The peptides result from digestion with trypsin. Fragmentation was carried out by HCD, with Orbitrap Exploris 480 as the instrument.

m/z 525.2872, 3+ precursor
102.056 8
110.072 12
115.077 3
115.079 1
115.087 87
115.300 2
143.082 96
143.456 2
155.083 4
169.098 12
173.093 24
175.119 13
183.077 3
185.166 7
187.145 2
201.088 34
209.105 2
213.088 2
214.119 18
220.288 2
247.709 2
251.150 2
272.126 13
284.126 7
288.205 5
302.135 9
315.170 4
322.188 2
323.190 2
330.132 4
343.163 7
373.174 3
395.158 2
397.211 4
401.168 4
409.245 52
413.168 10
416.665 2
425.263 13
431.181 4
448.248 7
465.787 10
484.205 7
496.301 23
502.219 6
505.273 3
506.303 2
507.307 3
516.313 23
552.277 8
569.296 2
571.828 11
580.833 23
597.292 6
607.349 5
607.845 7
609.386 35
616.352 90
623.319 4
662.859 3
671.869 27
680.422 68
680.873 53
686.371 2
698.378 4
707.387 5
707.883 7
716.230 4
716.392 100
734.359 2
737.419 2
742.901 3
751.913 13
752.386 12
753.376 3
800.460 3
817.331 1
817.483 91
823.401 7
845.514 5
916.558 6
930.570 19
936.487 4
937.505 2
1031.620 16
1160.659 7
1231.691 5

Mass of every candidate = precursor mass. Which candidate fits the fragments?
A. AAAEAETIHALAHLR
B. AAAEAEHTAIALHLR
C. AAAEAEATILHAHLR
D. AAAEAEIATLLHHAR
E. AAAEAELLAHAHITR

A, sequence AAAEAETIHALAHLR.

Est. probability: 0.99
Assigned peaks:
| m/z | ion |
|---|---|
| 716.392 | y13++ |
| 143.082 | b2 |
| 817.483 | y7 |
| 616.352 | y11++ |
| 115.087 | a2 |
| 680.422 | y6 |
| 680.873 | y12++ |
| 409.245 | y7++ |
| 609.386 | y5 |
| 201.088 | internal-AE |
| 671.869 | y12-H2O++ |
| 173.093 | internal-AE-CO |
| 580.833 | y10++ |
| 496.301 | y4 |
| 516.313 | y9++ |
| 930.570 | y8 |
| 214.119 | b3 |
| 1031.620 | y9 |
| 272.126 | internal-AAE |
| 425.263 | y3 |
| 751.913 | y14++ |
| 175.119 | y1 |
| 110.072 | immonium H |
| 571.828 | y10-H2O++ |
| 465.787 | y8++ |
| 302.135 | internal-AET |
| 102.056 | immonium E |
| 343.163 | b4 |
| 707.883 | y13-NH3++ |
| 1160.659 | y10 |
| 607.845 | y11-H2O++ iso1 |
| 284.126 | internal-AET-H2O |
| 607.349 | y11-H2O++ |
| 288.205 | y2 |
| 707.387 | y13-H2O++ |
| 1231.691 | y11 |
| 401.168 | internal-AEAE |
| 431.181 | internal-EAET |
| 315.170 | a4 |
| 330.132 | internal-EAE |
| 742.901 | y14-H2O++ |
| 183.077 | internal-AE-H2O |
| 800.460 | y7-NH3 |
| 507.307 | y9-H2O++ |
| 209.105 | internal-HA |
| 322.188 | internal-IHA |
| 251.150 | internal-IH |